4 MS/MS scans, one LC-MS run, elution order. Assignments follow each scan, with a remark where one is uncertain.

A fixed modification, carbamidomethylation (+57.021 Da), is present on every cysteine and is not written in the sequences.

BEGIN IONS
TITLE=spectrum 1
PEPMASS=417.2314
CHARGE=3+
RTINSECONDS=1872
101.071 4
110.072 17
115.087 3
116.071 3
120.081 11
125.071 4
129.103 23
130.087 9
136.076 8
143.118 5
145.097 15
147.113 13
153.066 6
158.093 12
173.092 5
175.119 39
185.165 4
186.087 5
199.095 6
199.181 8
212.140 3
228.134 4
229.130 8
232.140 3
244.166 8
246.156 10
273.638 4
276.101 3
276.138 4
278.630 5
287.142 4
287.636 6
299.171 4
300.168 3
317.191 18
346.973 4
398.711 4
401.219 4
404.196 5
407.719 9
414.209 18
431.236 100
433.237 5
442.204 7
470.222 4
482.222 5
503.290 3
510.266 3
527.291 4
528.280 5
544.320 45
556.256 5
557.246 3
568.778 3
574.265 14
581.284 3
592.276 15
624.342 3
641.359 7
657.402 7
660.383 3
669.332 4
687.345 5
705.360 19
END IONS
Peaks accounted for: 175.119 -> y1, 246.156 -> y2, 317.191 -> y3, 431.236 -> y4, 544.320 -> y5, 657.402 -> y6, 276.138 -> b2, 404.196 -> b3, 592.276 -> b5, 705.360 -> b6, 158.093 -> y1-17, 229.130 -> y2-17, 300.168 -> y3-17, 414.209 -> y4-17, 527.291 -> y5-17, 212.140 -> b2-64, 528.280 -> b5-64, 574.265 -> b5-18, 287.636 -> b5-18^2, 641.359 -> b6-64, 687.345 -> b6-18, 186.087 -> internal NA, 228.134 -> internal IN, 276.101 -> internal M[Oxidation]Q, 299.171 -> internal INA, 101.071 -> imm(Q)
Likeliest peptide: KM[Oxidation]QSTLINAAR at M+1 (99%)
Modifications: oxidation on M2; Monoisotopic mass: 1247.6656 Da; Bond coverage: 8 of 10; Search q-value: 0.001; Organism: Mus musculus

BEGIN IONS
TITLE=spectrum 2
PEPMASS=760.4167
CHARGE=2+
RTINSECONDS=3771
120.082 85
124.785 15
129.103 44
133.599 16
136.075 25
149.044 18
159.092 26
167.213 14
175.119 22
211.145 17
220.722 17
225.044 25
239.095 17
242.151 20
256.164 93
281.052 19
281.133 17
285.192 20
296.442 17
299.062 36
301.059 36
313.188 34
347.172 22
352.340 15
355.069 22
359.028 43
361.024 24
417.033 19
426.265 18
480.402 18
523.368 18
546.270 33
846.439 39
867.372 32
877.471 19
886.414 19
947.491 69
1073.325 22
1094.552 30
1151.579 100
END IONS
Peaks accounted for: 175.119 -> y1, 846.439 -> y7, 947.491 -> y8, 1094.552 -> y9, 1151.579 -> y10, 256.164 -> b3, 426.265 -> b5, 546.270 -> y4-17, 120.082 -> imm(F), 159.092 -> imm(W)
Likeliest peptide: AAILGFTSPVW[Dioxidation]AVR (35%) or another sequence or form (65%)

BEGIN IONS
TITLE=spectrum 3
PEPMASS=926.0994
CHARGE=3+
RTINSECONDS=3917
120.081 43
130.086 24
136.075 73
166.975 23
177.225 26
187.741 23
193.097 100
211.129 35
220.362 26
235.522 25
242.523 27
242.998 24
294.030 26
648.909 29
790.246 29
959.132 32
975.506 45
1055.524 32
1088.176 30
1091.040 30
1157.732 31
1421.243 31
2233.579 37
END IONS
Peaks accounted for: 975.506 -> y17^2, 1055.524 -> y18^2, 1091.040 -> y19^2, 130.086 -> y1-17, 193.097 -> a2, 120.081 -> imm(F), 136.075 -> imm(Y)
Likeliest peptide: GYSGDDACSFSSFRPATLTVTNFFK at M+1 (60%) or another sequence or form (40%)

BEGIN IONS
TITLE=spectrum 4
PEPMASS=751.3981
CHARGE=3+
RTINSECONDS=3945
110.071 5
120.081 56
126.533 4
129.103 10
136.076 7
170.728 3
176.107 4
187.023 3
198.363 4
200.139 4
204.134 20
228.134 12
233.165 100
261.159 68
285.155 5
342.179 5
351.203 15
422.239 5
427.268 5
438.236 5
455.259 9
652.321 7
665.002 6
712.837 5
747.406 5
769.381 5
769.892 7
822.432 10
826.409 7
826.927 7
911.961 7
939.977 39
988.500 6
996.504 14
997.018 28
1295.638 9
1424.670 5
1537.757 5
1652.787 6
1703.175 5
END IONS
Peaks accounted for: 204.134 -> y2, 351.203 -> y3, 176.107 -> y3^2, 1537.757 -> y14, 769.381 -> y14^2, 826.409 -> y15^2, 939.977 -> y18^2, 996.504 -> y19^2, 261.159 -> b2, 129.103 -> y1-18, 233.165 -> a2, 200.139 -> internal KA, 228.134 -> internal LN, 285.155 -> internal GLN, 342.179 -> internal GGLN, 120.081 -> imm(F)
Likeliest peptide: LFIGGLNTETN[Deamidated]EKALEAVFGK (70%) or another sequence or form (30%)

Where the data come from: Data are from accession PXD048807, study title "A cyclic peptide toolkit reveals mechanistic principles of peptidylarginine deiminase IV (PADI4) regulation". Organism(s): Mus musculus. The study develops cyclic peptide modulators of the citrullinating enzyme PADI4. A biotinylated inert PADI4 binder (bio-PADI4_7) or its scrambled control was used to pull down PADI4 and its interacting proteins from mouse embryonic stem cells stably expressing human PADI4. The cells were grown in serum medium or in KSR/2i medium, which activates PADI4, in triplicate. Conditions of this sample: strain: E14 mouse embryonic stem cells; material: cell lysate; genotype: stable expression of human PADI4; extract: cyclic peptide pull-down. The proteins underwent trypsin digestion. The mass spectrometer used was Q Exactive, with HCD as the fragmentation method.